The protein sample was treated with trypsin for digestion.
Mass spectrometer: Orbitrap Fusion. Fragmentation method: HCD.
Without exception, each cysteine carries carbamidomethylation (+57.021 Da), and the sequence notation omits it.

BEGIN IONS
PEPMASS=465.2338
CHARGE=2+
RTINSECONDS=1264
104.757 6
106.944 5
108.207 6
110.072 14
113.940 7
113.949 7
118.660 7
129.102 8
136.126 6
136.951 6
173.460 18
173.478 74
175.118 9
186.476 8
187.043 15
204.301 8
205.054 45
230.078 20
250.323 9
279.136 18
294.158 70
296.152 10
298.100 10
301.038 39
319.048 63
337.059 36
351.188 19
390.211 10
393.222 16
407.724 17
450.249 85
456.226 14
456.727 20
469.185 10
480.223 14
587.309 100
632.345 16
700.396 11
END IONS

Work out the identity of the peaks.
175.12 y1, 393.22 y3, 450.25 y4, 587.31 y5, 294.16 y5++, 700.40 y6, 407.72 y8++, 230.08 b3, 480.22 b5, 456.23 precursor-H2O++, 456.73 precursor-NH3++, 110.07 H immonium

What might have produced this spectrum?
{"DGGIHGFAR": "almost certain, 99%"}

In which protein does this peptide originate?
phosphoglucomutase (alpha-D-glucose-1,6-bisphosphate-dependent) (pgm1, B6K020), residues 316 to 324.

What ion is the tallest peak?
Assignment for m/z 587.309: y5, i.e. the last 5 residues (HGFAR), charge 1+.